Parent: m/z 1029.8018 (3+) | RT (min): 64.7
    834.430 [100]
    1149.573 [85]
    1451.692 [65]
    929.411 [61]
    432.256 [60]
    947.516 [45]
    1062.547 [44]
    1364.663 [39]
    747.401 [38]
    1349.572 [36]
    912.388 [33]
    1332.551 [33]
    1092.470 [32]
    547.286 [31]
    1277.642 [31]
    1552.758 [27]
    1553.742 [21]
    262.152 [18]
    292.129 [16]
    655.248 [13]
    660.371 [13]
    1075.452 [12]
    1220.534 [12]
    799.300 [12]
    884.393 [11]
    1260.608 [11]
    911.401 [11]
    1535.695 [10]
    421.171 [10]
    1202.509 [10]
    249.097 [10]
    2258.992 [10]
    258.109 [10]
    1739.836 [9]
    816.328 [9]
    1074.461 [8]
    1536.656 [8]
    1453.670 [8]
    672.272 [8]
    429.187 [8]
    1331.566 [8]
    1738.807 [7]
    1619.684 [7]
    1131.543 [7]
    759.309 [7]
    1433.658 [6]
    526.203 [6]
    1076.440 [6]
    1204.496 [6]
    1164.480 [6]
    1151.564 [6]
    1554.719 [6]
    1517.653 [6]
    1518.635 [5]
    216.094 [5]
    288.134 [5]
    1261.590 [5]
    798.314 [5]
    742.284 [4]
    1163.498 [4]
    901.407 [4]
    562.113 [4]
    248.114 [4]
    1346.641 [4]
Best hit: QHYNESGIYQEWTSSQSDISSIDGLSR (0.99)
Error: -0.6 ppm; Share of listed intensity explained: 89%; Bonds covered: 21 of 26; Taxon: Sordaria macrospora; Precursor neutral mass: 3086.384 Da
Fragment annotation: 248.114 (b2-H2O); 249.097 (b2-NH3); 258.109 (int(QE)); 262.152 (y2); 288.134 (int(WT)); 292.129 (int(YQ)); 421.171 (int(YQE)); 429.187 (b3); 432.256 (y4); 526.203 (b4-NH3); 547.286 (y5); 655.248 (b5-NH3); 660.371 (y6); 672.272 (b5); 742.284 (b6-NH3); 747.401 (y7); 759.309 (b6); 798.314 (b7-H2O); 799.300 (b7-NH3); 816.328 (b7); 834.430 (y8); 911.401 (b8-H2O); 912.388 (b8-NH3); 929.411 (b8); 947.516 (y9); 1062.547 (y10); 1074.461 (b9-H2O); 1075.452 (b9-NH3); 1092.470 (b9); 1149.573 (y11); 1202.509 (b10-H2O); 1220.534 (b10); 1260.608 (y12-NH3); 1277.642 (y12); 1331.566 (b11-H2O); 1332.551 (b11-NH3); 1346.641 (y13-H2O); 1349.572 (b11); 1364.663 (y13); 1451.692 (y14); 1517.653 (b12-H2O); 1518.635 (b12-NH3); 1535.695 (y15-NH3); 1552.758 (y15); 1619.684 (b13-NH3); 1738.807 (y16)

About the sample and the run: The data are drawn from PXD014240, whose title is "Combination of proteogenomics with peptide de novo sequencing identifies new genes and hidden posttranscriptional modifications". organism=Sordaria macrospora. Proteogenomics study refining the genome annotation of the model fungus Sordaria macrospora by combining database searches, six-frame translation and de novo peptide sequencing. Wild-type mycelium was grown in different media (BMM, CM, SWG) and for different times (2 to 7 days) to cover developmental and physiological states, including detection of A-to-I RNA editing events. The digesting enzyme was trypsin.